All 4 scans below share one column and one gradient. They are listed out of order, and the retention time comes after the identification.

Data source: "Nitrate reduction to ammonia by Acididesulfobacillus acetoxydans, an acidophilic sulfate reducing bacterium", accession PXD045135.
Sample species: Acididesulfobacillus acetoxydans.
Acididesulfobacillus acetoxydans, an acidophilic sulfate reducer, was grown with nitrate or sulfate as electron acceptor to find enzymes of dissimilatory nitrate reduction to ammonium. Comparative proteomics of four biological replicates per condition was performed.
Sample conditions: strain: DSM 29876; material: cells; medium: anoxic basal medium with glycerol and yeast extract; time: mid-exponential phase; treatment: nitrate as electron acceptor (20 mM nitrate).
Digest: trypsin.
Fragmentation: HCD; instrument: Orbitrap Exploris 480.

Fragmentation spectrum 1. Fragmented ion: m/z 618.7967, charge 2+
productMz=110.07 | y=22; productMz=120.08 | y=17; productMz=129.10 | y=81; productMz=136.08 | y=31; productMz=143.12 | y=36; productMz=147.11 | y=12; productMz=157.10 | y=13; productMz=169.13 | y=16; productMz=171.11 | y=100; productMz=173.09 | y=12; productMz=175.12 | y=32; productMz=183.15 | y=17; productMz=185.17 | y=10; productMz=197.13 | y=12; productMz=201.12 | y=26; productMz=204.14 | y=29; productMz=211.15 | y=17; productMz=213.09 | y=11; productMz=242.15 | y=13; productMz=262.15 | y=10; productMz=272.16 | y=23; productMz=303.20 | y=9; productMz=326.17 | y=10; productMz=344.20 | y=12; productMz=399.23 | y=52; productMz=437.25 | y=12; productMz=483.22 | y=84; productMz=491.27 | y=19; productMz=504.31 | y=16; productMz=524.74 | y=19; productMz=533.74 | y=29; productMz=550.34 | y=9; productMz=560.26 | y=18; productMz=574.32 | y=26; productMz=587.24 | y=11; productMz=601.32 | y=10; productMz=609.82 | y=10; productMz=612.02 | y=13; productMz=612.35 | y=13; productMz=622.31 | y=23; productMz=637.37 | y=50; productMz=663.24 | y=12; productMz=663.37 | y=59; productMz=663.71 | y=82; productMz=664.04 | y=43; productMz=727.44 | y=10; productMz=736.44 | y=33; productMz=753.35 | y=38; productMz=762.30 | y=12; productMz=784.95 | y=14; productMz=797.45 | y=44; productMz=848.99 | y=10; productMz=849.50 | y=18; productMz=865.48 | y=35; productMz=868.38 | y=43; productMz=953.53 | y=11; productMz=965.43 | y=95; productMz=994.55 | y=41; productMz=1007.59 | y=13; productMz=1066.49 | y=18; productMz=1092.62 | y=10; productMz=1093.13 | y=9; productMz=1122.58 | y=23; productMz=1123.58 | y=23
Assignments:
| m/z | ion |
|---|---|
| 129.10 | y(1)-H2O+ |
| 143.12 | a(2)+ |
| 147.11 | y(1)+ |
| 171.11 | b(2)+ |
| 204.14 | y(2)+ |
| 272.16 | b(3)+ |
| 303.20 | y(3)+ |
| 483.22 | y(9)++ |
| 491.27 | y(5)+ |
| 524.74 | y(10)-H2O++ |
| 533.74 | y(10)++ |
| 560.26 | y(11)-H2O++ |
| 622.31 | y(6)+ |
| 663.24 | internal PDMMGM |
| 753.35 | y(7)+ |
| 868.38 | y(8)+ |
| 965.43 | y(9)+ |
| 1066.49 | y(10)+ |
Suggested sequence: VATPDMMGMVGK
Confidence: high, 99%
Lower-ranked matches: none in contention
Eluted at 25.1 min

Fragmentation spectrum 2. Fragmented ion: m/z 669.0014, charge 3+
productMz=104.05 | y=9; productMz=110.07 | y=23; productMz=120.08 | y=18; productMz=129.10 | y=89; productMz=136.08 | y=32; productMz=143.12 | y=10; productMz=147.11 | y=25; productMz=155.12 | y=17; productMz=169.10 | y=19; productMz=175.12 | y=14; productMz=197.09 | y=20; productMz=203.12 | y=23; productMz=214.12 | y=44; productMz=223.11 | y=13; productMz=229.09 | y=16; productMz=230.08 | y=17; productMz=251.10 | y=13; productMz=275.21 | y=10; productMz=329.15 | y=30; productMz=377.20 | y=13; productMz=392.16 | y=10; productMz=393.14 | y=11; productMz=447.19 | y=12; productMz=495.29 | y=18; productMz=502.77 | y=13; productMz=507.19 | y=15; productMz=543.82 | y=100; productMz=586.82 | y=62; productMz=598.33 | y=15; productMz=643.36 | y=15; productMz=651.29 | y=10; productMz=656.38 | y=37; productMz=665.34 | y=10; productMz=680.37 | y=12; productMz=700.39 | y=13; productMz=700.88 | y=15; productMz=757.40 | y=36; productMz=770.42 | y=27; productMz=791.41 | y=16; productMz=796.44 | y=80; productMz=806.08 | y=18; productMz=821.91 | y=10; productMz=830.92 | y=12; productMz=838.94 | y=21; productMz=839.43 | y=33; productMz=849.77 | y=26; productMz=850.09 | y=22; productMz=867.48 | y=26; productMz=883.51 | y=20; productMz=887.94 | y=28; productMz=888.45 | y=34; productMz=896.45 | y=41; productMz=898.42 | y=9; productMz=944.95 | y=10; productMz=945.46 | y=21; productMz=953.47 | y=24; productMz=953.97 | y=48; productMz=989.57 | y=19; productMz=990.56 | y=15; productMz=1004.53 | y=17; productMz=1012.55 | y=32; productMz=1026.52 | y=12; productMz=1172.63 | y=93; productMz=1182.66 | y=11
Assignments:
| m/z | ion |
|---|---|
| 110.07 | H immonium |
| 120.08 | F immonium |
| 129.10 | y(1)-H2O+ |
| 136.08 | Y immonium |
| 147.11 | y(1)+ |
| 169.10 | internal PA |
| 197.09 | b(2)-NH3+ |
| 214.12 | b(2)+ |
| 229.09 | internal NN |
| 230.08 | internal ND |
| 275.21 | y(2)+ |
| 329.15 | b(3)+ |
| 377.20 | internal PAHA |
| 392.16 | internal YNN |
| 393.14 | internal NDY |
| 502.77 | y(9)++ |
| 507.19 | internal NDYN |
| 586.82 | y(11)++ |
| 643.36 | y(12)++ |
| 700.39 | y(13)++ |
| 757.40 | y(14)++ |
| 796.44 | y(7)+ |
| 838.94 | y(15)++ |
| 839.43 | y(15)++ M+1 |
| 867.48 | y(8)+ |
| 887.94 | y(16)-NH3++ |
| 888.45 | y(16)-NH3++ M+1 |
| 896.45 | y(16)++ |
| 944.95 | y(17)-NH3++ |
| 945.46 | y(17)-NH3++ M+1 |
| 953.47 | y(17)++ |
| 953.97 | y(17)++ M+1 |
| 1004.53 | y(9)+ |
| 1172.63 | y(11)+ |
Suggested sequence: VNDYNNLPAHAPFGGYKK
Confidence: fairly high, 90%
Lower-ranked matches: none in contention
Eluted at 25.7 min

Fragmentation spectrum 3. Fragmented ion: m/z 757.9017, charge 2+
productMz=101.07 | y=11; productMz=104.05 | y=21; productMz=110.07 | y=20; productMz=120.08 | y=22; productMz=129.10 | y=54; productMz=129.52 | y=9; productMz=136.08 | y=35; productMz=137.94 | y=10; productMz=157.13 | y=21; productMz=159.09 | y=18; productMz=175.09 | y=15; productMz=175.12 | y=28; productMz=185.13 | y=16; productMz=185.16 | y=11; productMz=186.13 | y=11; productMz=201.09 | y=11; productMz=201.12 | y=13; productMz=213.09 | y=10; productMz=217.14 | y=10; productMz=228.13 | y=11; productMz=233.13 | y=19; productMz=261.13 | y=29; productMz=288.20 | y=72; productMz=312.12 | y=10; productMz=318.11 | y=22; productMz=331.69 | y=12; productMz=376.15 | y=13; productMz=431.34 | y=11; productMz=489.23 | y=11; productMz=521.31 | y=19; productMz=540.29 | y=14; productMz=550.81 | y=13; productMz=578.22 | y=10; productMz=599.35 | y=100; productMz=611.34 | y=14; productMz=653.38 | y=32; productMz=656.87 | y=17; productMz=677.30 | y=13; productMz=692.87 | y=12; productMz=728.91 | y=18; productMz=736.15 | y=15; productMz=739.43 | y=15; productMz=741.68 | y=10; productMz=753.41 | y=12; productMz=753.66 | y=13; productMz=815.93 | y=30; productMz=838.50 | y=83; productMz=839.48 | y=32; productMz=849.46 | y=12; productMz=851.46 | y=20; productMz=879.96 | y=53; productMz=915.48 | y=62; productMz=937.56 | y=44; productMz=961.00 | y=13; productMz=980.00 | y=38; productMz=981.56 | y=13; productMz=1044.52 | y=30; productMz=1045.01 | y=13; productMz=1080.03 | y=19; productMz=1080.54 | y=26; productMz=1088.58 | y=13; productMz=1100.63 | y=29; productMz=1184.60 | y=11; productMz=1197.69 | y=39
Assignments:
| m/z | ion |
|---|---|
| 104.05 | M immonium |
| 120.08 | F immonium |
| 136.08 | Y immonium |
| 175.09 | a(2)+ |
| 175.12 | y(1)+ |
| 318.11 | b(3)+ |
| 376.15 | internal DPY |
| 540.29 | y(4)+ |
| 550.81 | y(9)++ |
| 578.22 | b(5)+ |
| 599.35 | y(10)++ |
| 653.38 | y(5)+ |
| 656.87 | y(11)++ |
| 677.30 | b(6)+ |
| 838.50 | y(7)+ |
| 937.56 | y(8)+ |
| 1100.63 | y(9)+ |
| 1197.69 | y(10)+ |
Suggested sequence: MADPYVGKLAFFR
Confidence: high, 99%
Lower-ranked matches: none in contention
Eluted at 32.6 min

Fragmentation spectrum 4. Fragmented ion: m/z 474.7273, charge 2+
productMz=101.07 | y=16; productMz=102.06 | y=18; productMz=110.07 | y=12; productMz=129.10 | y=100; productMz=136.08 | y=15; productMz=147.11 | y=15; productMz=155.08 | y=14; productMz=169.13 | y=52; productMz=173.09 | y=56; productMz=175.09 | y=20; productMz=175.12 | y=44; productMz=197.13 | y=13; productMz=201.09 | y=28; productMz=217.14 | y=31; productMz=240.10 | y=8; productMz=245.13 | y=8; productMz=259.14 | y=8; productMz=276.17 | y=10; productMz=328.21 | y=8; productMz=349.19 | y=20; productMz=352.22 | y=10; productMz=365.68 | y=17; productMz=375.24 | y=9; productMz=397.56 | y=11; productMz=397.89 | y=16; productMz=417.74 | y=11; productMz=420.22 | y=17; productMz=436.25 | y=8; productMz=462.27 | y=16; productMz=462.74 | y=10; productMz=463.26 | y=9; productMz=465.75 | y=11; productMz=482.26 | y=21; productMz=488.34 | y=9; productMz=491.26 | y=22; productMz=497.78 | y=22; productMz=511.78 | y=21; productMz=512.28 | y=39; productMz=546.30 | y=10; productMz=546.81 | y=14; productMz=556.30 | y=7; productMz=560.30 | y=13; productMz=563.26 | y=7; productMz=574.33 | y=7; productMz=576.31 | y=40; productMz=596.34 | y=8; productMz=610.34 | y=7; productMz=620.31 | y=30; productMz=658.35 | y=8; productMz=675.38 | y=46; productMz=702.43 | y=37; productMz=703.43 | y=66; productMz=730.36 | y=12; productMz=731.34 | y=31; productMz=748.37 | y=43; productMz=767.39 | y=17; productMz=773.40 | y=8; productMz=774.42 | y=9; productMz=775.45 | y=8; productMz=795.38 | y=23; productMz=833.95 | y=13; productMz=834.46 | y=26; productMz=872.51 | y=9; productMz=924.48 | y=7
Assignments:
| m/z | ion |
|---|---|
| 101.07 | Q immonium |
| 102.06 | E immonium |
| 129.10 | y(1)-H2O+ |
| 147.11 | y(1)+ |
| 173.09 | a(2)+ |
| 201.09 | b(2)+ |
| 349.19 | y(2)+ |
| 365.68 | y(6)-H2O++ |
| 420.22 | y(3)+ |
| 491.26 | y(4)+ |
| 620.31 | y(5)+ |
| 730.36 | y(6)-H2O+ |
| 731.34 | y(6)-NH3+ |
| 748.37 | y(6)+ |
Suggested sequence: AEQEAAW[+15.9949]K
Confidence: fairly high, 90%
Lower-ranked matches: none in contention
Eluted at 7.3 min